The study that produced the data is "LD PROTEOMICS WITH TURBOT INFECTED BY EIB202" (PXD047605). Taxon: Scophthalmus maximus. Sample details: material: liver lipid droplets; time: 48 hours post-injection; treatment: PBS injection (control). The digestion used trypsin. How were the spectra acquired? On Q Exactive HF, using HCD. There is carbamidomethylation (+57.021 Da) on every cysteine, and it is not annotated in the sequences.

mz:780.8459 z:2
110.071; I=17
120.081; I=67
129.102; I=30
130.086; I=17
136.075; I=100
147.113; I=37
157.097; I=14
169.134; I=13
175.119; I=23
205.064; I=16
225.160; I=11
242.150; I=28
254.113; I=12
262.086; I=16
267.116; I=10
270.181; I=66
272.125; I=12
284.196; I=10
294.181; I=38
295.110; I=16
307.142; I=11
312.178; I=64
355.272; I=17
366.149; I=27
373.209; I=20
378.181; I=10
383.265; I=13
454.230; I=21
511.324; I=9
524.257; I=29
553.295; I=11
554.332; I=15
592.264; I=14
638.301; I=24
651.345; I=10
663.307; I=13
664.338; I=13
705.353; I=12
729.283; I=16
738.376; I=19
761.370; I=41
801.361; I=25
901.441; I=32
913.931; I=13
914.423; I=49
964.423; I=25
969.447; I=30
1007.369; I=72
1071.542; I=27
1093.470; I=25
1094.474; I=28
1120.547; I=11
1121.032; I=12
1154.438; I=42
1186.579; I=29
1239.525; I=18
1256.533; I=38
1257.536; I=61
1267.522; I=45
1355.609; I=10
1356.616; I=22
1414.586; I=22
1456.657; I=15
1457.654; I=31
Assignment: (+42.01)-GNRDDEYDFLFK (confidence 0.90)
Modifications: acetylation on the N-terminus
Elemental formula: C70H97N17O24
Monoisotopic mass: 1559.6892 Da
Precursor error: -7.7 ppm
Explained intensity: 32%
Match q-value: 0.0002
Peak labels: y1 at 147.113, y2 at 294.181, y4 at 554.332, b6 at 729.283, b8 at 1007.369, b9 at 1154.438, b10 at 1267.522, b11 at 1414.586, y1-H2O at 129.102, y1-NH3 at 130.086, y5-H2O at 651.345, a10 at 1239.525, Imm-F at 120.081, Imm-Y at 136.075
Probably co-isolated: VGLLQPSSVTVYEYYNPDHR, 3+, precursor 779.72. Ions: b2 at 157.097, y1 at 175.119, b3 at 270.181, y2 at 312.178, b4 at 383.265, b5 at 511.324, y4 at 524.257, y5 at 638.301, y6 at 801.361, y7 at 964.423, y8 at 1093.470, y9 at 1256.533, y10 at 1355.609, y11 at 1456.657